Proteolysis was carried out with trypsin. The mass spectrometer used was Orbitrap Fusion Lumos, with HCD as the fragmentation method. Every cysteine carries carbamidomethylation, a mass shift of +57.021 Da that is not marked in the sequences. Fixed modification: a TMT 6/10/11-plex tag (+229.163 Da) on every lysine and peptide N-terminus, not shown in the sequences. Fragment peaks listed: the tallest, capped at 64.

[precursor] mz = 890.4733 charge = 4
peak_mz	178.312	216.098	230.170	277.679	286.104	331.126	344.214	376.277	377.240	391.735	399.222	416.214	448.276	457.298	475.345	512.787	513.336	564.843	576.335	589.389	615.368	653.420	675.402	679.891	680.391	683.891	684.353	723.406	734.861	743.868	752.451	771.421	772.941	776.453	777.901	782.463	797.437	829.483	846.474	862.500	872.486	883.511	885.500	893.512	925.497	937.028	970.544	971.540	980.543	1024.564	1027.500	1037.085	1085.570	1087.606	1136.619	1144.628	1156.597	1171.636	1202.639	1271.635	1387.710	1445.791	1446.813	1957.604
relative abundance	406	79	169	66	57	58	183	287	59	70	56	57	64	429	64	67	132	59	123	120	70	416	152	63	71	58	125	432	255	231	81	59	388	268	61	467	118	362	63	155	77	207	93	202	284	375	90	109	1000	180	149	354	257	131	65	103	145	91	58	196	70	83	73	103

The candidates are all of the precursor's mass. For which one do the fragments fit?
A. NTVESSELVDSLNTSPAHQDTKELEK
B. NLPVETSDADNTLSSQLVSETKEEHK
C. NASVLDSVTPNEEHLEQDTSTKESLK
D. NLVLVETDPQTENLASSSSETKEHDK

Candidate B, NLPVETSDADNTLSSQLVSETKEEHK. Matches among the b and y ions: 3 for A, 24 for B, 2 for C and 3 for D.

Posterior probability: 99%
Peak labels: internal NT (216.098) | whole tag (230.170) | internal DNT (331.126) | b1 (344.214) | y1 (376.277) | internal NTLS (416.214) | b2 (457.298) | y2 (513.336) | y5(2+) (564.843) | y6(2+) (615.368) | b4 (653.420) | y7(2+) (679.891) | y7(2+) isotope (680.391) | y8(2+) (723.406) | y4 (771.421) | y9(2+) (772.941) | b5 (782.463) | y10(2+) (829.483) | b6 (883.511) | y11(2+) (893.512) | y12(2+) (937.028) | b7 (970.544) | y13-H2O(2+) (971.540) | y13(2+) (980.543) | y14(2+) (1037.085) | b8 (1085.570) | y15(2+) (1087.606) | y16(2+) (1144.628) | b10 (1271.635) | y8 (1445.791)